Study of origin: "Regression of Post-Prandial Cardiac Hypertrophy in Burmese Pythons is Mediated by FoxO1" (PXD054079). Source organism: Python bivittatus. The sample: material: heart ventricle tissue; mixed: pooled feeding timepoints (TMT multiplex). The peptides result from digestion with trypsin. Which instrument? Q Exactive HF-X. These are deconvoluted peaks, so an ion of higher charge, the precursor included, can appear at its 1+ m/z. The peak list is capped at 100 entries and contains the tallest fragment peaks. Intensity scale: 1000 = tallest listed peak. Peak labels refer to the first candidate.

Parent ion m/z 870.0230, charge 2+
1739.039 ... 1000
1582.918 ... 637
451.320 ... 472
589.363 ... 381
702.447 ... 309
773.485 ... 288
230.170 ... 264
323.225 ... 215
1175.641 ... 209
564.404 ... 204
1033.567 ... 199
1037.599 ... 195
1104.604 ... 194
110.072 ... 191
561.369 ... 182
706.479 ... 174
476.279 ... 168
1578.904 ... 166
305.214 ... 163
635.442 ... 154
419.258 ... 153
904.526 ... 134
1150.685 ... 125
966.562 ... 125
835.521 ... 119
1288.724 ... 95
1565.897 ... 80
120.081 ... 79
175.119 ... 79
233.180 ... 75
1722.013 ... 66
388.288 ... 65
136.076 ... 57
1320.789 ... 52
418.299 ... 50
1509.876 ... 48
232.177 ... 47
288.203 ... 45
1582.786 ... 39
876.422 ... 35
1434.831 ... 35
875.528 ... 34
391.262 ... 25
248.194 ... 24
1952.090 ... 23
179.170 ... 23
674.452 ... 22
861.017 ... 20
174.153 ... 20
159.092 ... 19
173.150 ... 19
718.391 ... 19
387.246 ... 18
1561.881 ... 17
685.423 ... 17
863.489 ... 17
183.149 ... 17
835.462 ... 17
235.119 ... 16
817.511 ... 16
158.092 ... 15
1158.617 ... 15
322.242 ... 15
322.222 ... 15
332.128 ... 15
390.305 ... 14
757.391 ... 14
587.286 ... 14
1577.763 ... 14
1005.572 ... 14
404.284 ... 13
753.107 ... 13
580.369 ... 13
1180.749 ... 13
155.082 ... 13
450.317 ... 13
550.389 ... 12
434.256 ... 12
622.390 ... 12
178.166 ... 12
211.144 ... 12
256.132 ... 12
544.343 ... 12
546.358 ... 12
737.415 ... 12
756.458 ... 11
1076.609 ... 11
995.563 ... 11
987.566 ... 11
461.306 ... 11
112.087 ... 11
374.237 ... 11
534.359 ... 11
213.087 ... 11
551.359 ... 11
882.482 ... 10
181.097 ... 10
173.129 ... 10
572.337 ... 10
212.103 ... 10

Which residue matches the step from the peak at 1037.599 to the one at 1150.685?
The interval measures 113.086 and matches leucine or isoleucine (L/I), residue mass 113.084.

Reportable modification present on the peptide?
Yes, the peptide carries a TMTpro tag on the N-terminus and a TMTpro tag on K11.

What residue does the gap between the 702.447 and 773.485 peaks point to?
That is a gap of 71.038, so it matches alanine (A) (residue mass 71.037).

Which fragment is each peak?
451.320 y1 +K[TMTpro]
564.404 y2 +L
635.442 y3 +A
706.479 y4 +A
835.521 y5 +E
966.562 y6 +M
1037.599 y7 +A
1150.685 y8 +I
1320.789 y10 +GI
419.258 b1 +[TMTpro]-N
476.279 b2 +G
589.363 b3 +I
702.447 b4 +I
773.485 b5 +A
904.526 b6 +M
1033.567 b7 +E
1104.604 b8 +A
1175.641 b9 +A
1288.724 b10 +L
817.511 y5-H2O
572.337 b3-NH3
685.423 b4-NH3
756.458 b5-NH3
1158.617 b9-NH3
391.262 a1
561.369 a3
674.452 a4
1005.572 a7
1076.609 a8
861.017 prec-H2O^2+
1739.039 prec
332.128 internal-AME
305.214 intact tag

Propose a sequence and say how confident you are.
#1 [TMTpro]-NGIIAMEAALK[TMTpro] (0.99)

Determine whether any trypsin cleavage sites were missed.
No missed sites.

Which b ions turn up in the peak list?
b1, b2, b3, b4, b5, b6, b7, b8, b9 and b10.

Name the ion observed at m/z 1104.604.
At m/z 1104.604 the ion is b8, which denotes the first 8 residues (NGIIAMEA), charge 1+.

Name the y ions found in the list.
y1, y2, y3, y4, y5, y6, y7, y8 and y10.